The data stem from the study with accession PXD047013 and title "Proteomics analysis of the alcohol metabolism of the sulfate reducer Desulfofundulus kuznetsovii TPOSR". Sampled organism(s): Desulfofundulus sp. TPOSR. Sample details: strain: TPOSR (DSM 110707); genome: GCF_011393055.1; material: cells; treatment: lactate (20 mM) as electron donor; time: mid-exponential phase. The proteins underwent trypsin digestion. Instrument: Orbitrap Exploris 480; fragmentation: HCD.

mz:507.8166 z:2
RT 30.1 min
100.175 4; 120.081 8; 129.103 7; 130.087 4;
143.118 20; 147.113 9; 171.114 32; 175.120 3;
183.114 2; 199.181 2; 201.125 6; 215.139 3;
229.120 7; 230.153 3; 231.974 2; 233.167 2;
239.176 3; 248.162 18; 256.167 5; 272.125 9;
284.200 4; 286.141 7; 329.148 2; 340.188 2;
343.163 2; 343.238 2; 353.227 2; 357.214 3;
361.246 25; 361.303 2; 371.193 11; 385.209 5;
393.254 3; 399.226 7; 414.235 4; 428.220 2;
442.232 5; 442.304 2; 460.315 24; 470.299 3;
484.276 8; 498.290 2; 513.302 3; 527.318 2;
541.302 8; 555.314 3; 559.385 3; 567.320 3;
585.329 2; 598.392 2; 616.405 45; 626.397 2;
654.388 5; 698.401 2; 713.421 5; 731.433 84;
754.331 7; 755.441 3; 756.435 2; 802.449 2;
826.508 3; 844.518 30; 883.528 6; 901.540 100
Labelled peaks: y1 147.113; y2 248.162; y3 361.246; y4 460.315; y5 559.385; y6 616.405; y7 731.433; y8 844.518; y9 901.540; b2 171.114; b3 284.200; b4 399.226; b6 555.314; b7 654.388; y1-H2O 129.103; y1-NH3 130.087; y2-H2O 230.153; y3-H2O 343.238; y4-H2O 442.304; y6-H2O 598.392; y7-H2O 713.421; y7-H2O^2 357.214; y8-H2O 826.508; y9-H2O 883.528; a2 143.118; a6 527.318; int. LD-CO 201.125; int. LT 215.139; int. LD 229.120; int. GVV 256.167; int. DGV 272.125; int. GLD 286.141; int. GLDG 343.163; int. DGVV 371.193; int. LDGV 385.209
Candidates:
#1 LGLDGVVLTK [secure]
Chemical formula: C46H83N11O14
Precursor error: +6.4 ppm
Bonds covered: 9 of 9
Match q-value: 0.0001
Order not shown by the fragments: none